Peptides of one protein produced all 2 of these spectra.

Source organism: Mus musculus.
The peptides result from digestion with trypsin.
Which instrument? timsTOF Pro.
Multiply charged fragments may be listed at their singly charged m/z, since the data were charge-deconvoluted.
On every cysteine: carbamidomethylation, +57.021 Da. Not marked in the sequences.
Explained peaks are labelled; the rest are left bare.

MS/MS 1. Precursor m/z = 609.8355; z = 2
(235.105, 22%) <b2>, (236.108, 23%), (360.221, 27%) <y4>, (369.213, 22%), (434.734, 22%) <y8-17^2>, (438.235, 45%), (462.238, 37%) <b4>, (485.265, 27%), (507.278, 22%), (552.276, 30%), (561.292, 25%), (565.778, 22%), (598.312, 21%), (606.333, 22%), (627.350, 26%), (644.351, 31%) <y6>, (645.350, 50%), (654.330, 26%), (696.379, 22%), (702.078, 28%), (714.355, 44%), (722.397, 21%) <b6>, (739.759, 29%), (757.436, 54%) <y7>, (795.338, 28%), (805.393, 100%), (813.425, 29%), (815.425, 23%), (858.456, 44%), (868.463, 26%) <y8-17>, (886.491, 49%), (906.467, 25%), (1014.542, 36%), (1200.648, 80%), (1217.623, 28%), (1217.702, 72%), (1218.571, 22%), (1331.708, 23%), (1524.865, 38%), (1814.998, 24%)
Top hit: YAVQIFHAAAK
Est. probability: 0.99

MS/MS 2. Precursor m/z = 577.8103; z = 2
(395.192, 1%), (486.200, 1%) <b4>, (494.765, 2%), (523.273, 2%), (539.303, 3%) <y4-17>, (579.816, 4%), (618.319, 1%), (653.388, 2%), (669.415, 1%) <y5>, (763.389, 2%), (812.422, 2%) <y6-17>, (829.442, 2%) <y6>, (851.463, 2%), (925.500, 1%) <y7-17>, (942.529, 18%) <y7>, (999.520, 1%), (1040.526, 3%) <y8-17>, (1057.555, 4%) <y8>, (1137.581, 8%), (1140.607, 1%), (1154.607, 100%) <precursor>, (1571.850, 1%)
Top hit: PDLCIQRPR
Est. probability: 0.99

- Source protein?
  L-threonine 3-dehydrogenase, mitochondrial (Tdh, Q8K3F7).

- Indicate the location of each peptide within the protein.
  PDLCIQRPR (184-192), YAVQIFHAAAK (239-249).

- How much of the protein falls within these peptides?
  The sequence coverage is 20 of 373 residues, equal to 5%.